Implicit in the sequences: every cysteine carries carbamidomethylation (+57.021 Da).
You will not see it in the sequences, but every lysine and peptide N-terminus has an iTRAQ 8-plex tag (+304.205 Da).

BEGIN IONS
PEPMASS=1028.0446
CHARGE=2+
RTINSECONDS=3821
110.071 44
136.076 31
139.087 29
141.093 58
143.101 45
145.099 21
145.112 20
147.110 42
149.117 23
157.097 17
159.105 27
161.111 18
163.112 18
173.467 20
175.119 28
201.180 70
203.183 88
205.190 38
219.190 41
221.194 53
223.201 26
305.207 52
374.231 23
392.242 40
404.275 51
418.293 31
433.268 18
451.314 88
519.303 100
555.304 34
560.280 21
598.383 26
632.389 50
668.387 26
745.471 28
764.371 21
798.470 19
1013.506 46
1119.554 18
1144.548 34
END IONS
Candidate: SYLSEEMIAEFK (99%)
PTMs: only the fixed ones | Precursor mass error: -5.3 ppm | Matched intensity: 23% | Backbone bonds with an ion: 8 of 11 | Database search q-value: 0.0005 | Neutral mass: 2054.075 Da | Order not fixed by the main ion series: S4-E6, A9-E10
Fragment assignments:
451.314  y1
1013.506  b6
392.242  b1
1144.548  b7
555.304  b2
136.076  Y immonium
598.383  y2
668.387  b3
798.470  y4

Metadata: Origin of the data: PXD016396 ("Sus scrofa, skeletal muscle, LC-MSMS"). The sample is from Sus scrofa domesticus. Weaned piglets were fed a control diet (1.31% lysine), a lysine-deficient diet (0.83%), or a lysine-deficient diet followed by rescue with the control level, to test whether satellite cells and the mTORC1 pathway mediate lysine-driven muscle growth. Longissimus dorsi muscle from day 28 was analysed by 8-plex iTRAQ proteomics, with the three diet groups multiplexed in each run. Experimental condition: run type: fraction series; strain: Duroc x Landrace x Large White crossbred; material: longissimus dorsi skeletal muscle; multiplexed diets: control (1.31% lysine), lysine deficiency (0.83% lysine), lysine rescue, pooled reference; fraction: 14. The proteins had been digested by trypsin. Acquired on Orbitrap Fusion with HCD.